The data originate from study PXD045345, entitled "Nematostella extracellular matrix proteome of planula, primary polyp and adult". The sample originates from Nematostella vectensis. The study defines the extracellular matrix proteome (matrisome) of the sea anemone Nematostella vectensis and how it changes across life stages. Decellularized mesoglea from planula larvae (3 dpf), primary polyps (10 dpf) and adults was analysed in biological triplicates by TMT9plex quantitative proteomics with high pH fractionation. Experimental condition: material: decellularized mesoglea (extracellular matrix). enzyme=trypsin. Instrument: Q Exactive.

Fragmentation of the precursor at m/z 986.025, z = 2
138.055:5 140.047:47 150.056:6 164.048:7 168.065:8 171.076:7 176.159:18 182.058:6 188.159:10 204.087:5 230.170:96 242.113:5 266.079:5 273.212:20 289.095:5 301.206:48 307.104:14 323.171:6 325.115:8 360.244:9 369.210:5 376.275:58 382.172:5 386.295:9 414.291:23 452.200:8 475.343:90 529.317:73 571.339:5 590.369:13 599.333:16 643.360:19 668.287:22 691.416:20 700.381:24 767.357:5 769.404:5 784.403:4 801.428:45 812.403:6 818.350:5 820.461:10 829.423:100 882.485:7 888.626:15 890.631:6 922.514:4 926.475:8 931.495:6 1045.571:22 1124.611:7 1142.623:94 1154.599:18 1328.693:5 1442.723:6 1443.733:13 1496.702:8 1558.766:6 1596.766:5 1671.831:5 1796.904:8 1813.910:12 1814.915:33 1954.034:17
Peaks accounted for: intact tag = 230.170; a1 = 273.212; b1 = 301.206; internal PPQ = 323.171; y1 = 376.275; a2 = 386.295; b2 = 414.291; y2 = 475.343; b3 = 529.317; y3 = 590.369; b4 = 643.360; internal PPQETD = 668.287; y4 = 691.416; b5 = 700.381; a6 = 801.428; b6-17 = 812.403; y5 = 820.461; b6 = 829.423; b7 = 926.475; y6-17 = 931.495; y7 = 1045.571; y8-18 = 1124.611; y8 = 1142.623; y10 = 1328.693; y11 = 1442.723; b12 = 1496.702
Candidates:
  (+229.16)-ALDNGEPPQETDVK(+229.16) (99%)
Modifications: a TMT 6/10/11-plex tag on the N-terminus and a TMT 6/10/11-plex tag on K14 | Formula: C79[13C]8H141N19[15N]2O30 | Share of listed intensity explained: 69% | Stretches of unproven order: P8-Q9